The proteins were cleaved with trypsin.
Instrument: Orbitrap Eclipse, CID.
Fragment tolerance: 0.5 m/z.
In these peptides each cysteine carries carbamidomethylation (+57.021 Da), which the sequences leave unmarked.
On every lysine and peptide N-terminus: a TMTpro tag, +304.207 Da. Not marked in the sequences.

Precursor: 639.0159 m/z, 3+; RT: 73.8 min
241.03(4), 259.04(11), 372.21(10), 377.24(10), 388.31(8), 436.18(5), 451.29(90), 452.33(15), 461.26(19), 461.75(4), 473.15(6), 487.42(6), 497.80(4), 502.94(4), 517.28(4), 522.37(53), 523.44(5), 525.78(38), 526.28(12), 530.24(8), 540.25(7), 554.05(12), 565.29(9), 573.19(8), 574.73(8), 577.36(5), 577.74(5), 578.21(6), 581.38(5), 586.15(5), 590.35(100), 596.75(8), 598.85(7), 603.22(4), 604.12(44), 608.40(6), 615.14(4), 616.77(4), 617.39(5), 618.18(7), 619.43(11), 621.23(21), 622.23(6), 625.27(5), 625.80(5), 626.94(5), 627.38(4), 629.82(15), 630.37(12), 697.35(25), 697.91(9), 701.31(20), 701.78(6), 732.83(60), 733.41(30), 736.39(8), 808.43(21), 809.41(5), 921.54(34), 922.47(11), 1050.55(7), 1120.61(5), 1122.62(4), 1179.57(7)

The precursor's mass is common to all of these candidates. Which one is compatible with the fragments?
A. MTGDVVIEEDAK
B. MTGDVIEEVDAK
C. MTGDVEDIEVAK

Answer: B (MTGDVIEEVDAK). Matching the b and y ions to the spectrum gives 6 for A, 11 for B and 7 for C.

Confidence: 99%
Explained peaks: 436.18: b1, 451.29: y1, 452.33: y1 isotope, 461.26: b6++, 497.80: y6++, 522.37: y2, 523.44: y2 isotope, 525.78: b7++, 581.38: b8-H2O++, 590.35: b8++, 604.12: y8++, 619.43: y3-H2O, 697.35: b10++, 732.83: b11++, 736.39: y4, 808.43: b5, 809.41: b5 isotope, 921.54: b6, 922.47: b6 isotope, 1050.55: b7, 1179.57: b8